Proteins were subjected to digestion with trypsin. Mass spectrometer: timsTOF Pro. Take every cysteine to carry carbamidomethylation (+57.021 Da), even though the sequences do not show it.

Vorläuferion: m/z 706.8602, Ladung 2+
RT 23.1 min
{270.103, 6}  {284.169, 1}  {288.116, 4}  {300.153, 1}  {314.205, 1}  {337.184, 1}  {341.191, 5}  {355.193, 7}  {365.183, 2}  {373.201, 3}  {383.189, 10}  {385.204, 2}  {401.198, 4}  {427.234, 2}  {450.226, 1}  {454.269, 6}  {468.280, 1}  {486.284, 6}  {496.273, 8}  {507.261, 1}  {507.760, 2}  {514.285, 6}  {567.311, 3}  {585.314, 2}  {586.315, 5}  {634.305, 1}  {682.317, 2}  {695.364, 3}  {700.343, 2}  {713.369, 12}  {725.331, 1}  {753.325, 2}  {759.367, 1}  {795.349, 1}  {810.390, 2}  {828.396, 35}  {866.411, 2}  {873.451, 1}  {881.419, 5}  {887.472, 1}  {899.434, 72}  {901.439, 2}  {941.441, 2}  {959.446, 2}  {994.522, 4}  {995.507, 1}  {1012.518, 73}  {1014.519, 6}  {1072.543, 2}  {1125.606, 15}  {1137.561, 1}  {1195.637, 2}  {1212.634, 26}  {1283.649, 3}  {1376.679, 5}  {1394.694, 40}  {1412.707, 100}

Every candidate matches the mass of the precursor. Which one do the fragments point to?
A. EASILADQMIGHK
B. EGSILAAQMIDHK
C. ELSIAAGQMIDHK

Choice A, EASILADQMIGHK.

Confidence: almost certain, 99%
Fragment ions:
mz,ion
1412.71,precursor+
1012.52,y(9)+
899.43,y(8)+
828.40,b(8)+
1212.63,y(11)+
1125.61,y(10)+
713.37,y(6)+
383.19,b(4)-H2O+
496.27,b(5)-H2O+
270.10,b(3)-H2O+
454.27,y(4)+
514.29,b(5)+
881.42,y(8)-H2O+
341.19,y(3)+
401.20,b(4)+
288.12,b(3)+
994.52,y(9)-H2O+
567.31,b(6)-H2O+
1283.65,y(12)+
700.34,b(7)+
959.45,b(9)+
585.31,b(6)+
810.39,b(8)-H2O+
1072.54,b(10)+
941.44,b(9)-H2O+
284.17,y(2)+
300.15,int. LAD
995.51,y(9)-NH3+
314.21,int. SIL
450.23,y(8)++